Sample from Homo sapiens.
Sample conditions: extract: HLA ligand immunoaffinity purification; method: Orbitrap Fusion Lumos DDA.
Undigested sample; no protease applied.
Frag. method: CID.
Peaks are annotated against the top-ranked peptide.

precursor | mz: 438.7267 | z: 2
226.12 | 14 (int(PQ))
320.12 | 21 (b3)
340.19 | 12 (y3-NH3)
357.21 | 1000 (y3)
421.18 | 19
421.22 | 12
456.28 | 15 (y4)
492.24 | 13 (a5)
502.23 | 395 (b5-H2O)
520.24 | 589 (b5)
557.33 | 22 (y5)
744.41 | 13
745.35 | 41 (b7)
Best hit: DGFTVPQI
Assignment confidence: secure
Close rivals: nothing close
Molecular formula: C40H61N9O13 | Share of listed intensity explained: 98% | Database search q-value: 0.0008 | Order not shown by the fragments: D1-F3, P6-Q7